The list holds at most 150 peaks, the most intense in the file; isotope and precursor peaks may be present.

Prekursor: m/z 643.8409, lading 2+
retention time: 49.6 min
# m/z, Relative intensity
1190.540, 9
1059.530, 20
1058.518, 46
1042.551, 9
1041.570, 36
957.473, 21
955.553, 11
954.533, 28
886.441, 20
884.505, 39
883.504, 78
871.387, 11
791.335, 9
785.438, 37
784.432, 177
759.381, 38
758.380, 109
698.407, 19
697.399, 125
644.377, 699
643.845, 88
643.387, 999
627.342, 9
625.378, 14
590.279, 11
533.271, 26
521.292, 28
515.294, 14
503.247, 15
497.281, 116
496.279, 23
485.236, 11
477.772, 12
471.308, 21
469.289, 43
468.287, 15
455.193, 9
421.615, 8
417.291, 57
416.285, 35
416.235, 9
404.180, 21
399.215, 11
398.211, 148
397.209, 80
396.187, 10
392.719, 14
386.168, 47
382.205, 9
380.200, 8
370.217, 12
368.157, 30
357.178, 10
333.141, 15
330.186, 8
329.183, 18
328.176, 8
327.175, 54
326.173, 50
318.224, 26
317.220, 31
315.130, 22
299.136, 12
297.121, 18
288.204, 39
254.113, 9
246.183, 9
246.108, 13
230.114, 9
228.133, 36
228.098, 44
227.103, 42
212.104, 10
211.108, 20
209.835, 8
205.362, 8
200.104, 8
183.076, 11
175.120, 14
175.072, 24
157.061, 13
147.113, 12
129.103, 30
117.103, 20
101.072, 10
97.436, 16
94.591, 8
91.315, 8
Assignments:
  129.103 y1-H2O
  147.113 y1
  157.061 b2-H2O
  175.072 b2
  212.104 int(ASA-H2O)
  228.098 b3-H2O
  230.114 int(ASA)
  246.108 b3
  315.130 b4-H2O
  329.183 int(ASAV)
  330.186 int(ASAV) 13C
  333.141 b4
  386.168 b5-H2O
  392.719 y7^2
  404.180 b5
  471.308 y4
  477.772 y9^2
  485.236 b6-H2O
  503.247 b6
  521.292 y10^2
  590.279 b7
  697.399 y6
  698.407 y6 13C
  784.432 y7
  785.438 y7 13C
  883.504 y8
  884.505 y8 13C
  954.533 y9
  1041.570 y10
Assignment: SSASAVSPEARPK
Certainty: high, 99%
PTMs: none | Theoretical neutral mass: 1285.6626 Da | Precursor mass error: +3.6 ppm | Backbone bonds with an ion: 8 of 12 | Protein: EZH inhibitory protein (Ezhip, B1B0V2) | Residues: 300-312 | Neutral mass: 1285.667 Da | Order taken from the database: P8-E9, A10-P12

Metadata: Sampled organism(s): Mus musculus. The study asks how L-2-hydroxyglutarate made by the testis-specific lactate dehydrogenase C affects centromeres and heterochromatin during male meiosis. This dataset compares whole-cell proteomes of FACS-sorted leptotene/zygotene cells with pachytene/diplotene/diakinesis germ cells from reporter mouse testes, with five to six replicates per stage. Cleaved with trypsin. Run on Q Exactive Plus, fragmented with HCD.